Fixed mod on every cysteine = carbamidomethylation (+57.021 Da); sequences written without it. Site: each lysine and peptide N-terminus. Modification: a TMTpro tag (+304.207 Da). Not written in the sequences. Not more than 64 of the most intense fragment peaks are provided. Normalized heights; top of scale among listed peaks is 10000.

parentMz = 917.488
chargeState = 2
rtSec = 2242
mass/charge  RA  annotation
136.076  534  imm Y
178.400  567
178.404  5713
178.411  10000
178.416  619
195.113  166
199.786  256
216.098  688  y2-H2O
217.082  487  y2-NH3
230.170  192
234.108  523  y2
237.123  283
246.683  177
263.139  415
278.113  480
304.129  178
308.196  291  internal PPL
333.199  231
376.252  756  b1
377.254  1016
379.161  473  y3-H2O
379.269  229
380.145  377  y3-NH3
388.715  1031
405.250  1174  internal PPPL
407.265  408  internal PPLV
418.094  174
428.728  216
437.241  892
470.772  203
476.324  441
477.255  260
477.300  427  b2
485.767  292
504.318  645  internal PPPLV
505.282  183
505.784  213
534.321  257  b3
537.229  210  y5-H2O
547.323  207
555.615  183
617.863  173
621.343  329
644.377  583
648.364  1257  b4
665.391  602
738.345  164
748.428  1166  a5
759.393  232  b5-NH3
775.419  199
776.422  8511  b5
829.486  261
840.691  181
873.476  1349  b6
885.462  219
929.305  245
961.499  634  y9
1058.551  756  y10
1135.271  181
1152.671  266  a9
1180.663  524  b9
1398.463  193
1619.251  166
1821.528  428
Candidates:
  ATGNQPPPLVGTYNT (confident)
Chemical formula: C75[13C]7H129N19[15N]2O26; Intensity explained: 43%; Bond coverage: 8 of 14; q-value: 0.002; Source protein: Discoidin, CUB and LCCL domain-containing protein 2 (DCBLD2, Q96PD2); Position in protein: 703-717; Observed mass: 1832.961 Da; Termini: one end was not made by the enzyme

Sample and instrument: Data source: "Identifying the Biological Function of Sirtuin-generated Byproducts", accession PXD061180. Material from Homo sapiens was analysed. Sample details: strain: HCT116; material: cell lysate; extract: soluble fraction after 48-58 °C heat gradient; multiplexed treatments: water control, O-acetyl-ADP-ribose, ADP-ribose, nicotinamide, NAD, AMP (1 mM each). Digestion was done with trypsin. Fragmentation was carried out by HCD, with Orbitrap Fusion Lumos as the instrument.